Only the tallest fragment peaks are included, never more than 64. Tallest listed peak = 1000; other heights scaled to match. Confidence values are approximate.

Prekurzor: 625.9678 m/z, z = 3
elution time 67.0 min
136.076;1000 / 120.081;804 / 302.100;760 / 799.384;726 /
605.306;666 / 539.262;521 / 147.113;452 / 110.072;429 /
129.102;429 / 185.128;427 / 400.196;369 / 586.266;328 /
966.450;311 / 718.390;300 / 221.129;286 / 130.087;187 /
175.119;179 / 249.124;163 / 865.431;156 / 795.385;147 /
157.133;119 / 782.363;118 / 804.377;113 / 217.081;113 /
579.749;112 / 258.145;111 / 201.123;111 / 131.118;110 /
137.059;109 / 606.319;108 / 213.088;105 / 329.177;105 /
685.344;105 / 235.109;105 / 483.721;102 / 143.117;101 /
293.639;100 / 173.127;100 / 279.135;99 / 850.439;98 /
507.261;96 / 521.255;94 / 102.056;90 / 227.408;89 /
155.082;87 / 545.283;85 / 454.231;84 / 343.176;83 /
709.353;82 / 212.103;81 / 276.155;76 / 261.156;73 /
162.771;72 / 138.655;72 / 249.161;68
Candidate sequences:
#1 HRYEVNPDM(ox)ISEIEK - near certain
Modified residues: oxidation on M9
Chemical formula: C80H126N22O28S
Calculated mass: 1874.8833 Da
Precursor error: -0.9 ppm
Bonds covered: 8 of 14
Neutral mass: 1874.882 Da
Marked peaks: 102.06 (imm E), 110.07 (imm H), 129.10 (y1-H2O), 130.09 (y1-NH3), 136.08 (imm Y), 147.11 (y1), 173.13 (int IS-CO), 201.12 (int IS), 212.10 (int NP), 213.09 (int PD), 217.08 (int SE), 258.15 (y2-H2O), 276.16 (y2), 293.64 (b4 2+), 343.18 (b5 2+), 400.20 (b6 2+), 507.26 (y9-CH4SO 2+), 539.26 (y9 2+), 579.75 (b9 2+), 586.27 (b4), 605.31 (y5), 685.34 (b5), 718.39 (y6), 782.36 (b6-NH3), 799.38 (b6), 865.43 (y7)

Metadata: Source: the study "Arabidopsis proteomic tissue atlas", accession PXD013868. Origin (species): Arabidopsis thaliana. Sample conditions: strain: Columbia-0; genotype: wild type. Protein cleavage by trypsin. Setup: Q Exactive HF, HCD.